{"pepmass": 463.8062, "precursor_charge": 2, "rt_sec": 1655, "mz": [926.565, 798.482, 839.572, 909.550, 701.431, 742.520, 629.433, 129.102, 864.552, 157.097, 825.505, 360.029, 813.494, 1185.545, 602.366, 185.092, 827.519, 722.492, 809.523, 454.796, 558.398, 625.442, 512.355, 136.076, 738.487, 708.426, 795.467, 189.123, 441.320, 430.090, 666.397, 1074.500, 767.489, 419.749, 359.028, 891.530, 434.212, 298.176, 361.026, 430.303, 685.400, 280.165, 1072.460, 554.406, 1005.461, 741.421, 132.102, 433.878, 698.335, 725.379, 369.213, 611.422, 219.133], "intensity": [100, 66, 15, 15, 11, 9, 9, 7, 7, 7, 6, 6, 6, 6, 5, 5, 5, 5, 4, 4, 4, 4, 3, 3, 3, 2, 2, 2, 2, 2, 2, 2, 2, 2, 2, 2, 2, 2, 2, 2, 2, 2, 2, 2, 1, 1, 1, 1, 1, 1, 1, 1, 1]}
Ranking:
  SPLAKKLAV, probability 0.99
PTMs: none | Error: +1.9 ppm | Explained intensity: 19% | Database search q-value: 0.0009 | Source protein: Dihydrolipoyllysine-residue acetyltransferase component of pyruvate dehydrogenase complex, mitochondrial (DLAT, P10515) | Neutral mass: 925.598 Da
Identified fragments:
y2: 189.123
y4: 430.303
y5: 558.398
y6: 629.433
y7: 742.520
y8: 839.572
b2: 185.092
b3: 298.176
b4: 369.213
b7: 738.487
b8: 809.523
b3-H2O: 280.165
a2: 157.097
parent-H2O(2+): 454.796

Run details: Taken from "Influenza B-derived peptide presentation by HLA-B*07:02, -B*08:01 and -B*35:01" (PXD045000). The sample was sourced from Homo sapiens. The sample: strain: C1R.B*07:02; material: B-lymphoblastoid cells; genotype: transfected with HLA-B*07:02; treatment: uninfected; extract: HLA class I peptides immunopurified with W6/32 antibody; fraction: pool 4. The peptides under study were measured in the absence of a protease digestion step. MS instrument: Q Exactive.